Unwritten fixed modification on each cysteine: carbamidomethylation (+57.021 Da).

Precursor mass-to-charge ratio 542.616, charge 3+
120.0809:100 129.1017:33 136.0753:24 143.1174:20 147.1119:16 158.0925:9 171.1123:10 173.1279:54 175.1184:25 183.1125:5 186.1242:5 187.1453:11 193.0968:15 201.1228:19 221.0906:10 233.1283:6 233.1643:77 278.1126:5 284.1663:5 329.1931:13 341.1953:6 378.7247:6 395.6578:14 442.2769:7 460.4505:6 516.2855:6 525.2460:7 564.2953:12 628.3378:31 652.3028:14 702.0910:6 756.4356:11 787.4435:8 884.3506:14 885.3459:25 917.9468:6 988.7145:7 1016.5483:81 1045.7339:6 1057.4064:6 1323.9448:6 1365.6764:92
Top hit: FIGYEPYKGEIPGR
Conf.: 0.99
Could also be: n/a
Theoretical neutral mass: 1624.8249 Da
Backbone bonds with an ion: 7 of 13
Precursor neutral mass: 1624.826 Da
Stretches of unproven order: F1-I2, G3-E5, P6-Y7, G9-E10, P12-G13
Fragment matches:
| m/z | ion |
|---|---|
| 120.0809 | F immonium |
| 1365.6764 | y12 |
| 1016.5483 | y9 |
| 233.1643 | a2 |
| 628.3378 | y6 |
| 175.1184 | y1 |
| 136.0753 | Y immonium |
| 143.1174 | int IG-CO |
| 193.0968 | int GY-CO |
| 329.1931 | y3 |
| 564.2953 | y10-H2O++ |
| 756.4356 | y7 |
| 171.1123 | int IG |
| 221.0906 | int GY |
| 158.0925 | y1-NH3 |
| 442.2769 | y4 |
| 378.7247 | y7++ |
| 186.1242 | int KG |

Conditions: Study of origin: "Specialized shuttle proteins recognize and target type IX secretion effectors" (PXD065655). Organism(s): Flavobacterium johnsoniae. Sample conditions: strain: CJ1827 (streptomycin-resistant derivative of ATCC 17061); material: cell lysate; medium: Casitone Yeast Extract (CYE); extract: anti-GFP co-immunoprecipitation after DSSO cross-linking. The peptides result from digestion with trypsin. Run on Q Exactive Plus. Note that fragments of known charge are reported as if singly charged.